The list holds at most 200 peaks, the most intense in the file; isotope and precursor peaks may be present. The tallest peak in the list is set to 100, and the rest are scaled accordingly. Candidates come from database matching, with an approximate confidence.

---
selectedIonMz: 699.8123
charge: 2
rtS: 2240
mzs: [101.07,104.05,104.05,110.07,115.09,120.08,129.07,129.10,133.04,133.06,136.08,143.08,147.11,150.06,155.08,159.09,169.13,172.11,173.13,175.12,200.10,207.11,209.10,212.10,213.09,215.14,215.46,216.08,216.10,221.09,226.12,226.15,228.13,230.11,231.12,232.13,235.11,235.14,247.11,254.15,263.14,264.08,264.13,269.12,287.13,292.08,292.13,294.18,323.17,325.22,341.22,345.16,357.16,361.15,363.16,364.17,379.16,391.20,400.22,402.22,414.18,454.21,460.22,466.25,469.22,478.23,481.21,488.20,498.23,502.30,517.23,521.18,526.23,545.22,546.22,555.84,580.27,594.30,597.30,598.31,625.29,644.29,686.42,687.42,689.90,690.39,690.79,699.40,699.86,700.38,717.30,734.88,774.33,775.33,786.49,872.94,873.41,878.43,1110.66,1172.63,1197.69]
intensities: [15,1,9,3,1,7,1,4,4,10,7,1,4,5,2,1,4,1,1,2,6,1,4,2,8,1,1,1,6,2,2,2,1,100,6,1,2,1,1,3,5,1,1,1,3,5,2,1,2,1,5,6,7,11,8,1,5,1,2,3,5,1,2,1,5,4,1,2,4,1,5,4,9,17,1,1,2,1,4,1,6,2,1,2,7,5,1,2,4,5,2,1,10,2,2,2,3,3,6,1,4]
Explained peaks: 133.06: y1 +N | 230.11: y2 +P | 361.15: y3 +M | 521.18: y4 +C[Carbamidomethyl] | 717.30: y6 +PV | 774.33: y7 +G | 235.11: b2 +FS | 363.16: b3 +Q | 526.23: b4 +Y | 625.29: b5 +V | 878.43: b8 +GPV | 212.10: y2-H2O | 213.09: y2-NH3 | 345.16: b3-H2O | 207.11: a2 | 498.23: a4 | 597.30: a5 | 155.08: GP internal | 216.10: SQ internal | 235.14: YV-CO internal | 254.15: VGP internal | 263.14: YV internal | 264.08: C[Carbamidomethyl]M-CO internal | 264.13: QY-CO internal | 292.08: C[Carbamidomethyl]M internal | 292.13: QY internal | 357.16: PVC[Carbamidomethyl] internal | 379.16: SQY internal | 391.20: QYV internal | 414.18: GPVC[Carbamidomethyl] internal | 478.23: SQYV internal | 488.20: PVC[Carbamidomethyl]M internal | 101.07: imm. Q | 104.05: imm. M | 120.08: imm. F | 133.04: imm. C(cam) | 136.08: imm. Y | 231.12: y2 13C | 364.17: b3 13C | 598.31: a5 13C | 775.33: y7 13C
Peptide call: FSQYVGPVC[Carbamidomethyl]MPN, probability 99%
PTMs: carbamidomethylation on C9
Calculated monoisotopic mass: 1397.6108 Da
Intensity explained: 65%
Backbone bonds with an ion: 9 of 11
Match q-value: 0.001
Protein's organism: Nezara viridula
Observed mass: 1397.610 Da

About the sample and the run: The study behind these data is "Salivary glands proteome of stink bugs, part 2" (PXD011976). Organism: Nezara viridula. Recorded for this sample: material: salivary glands; sex and stage: mature female; extract: soluble protein extract, trypsin digest. Peptides were generated by digestion with trypsin. Measurements were performed with Q Exactive Plus as the instrument.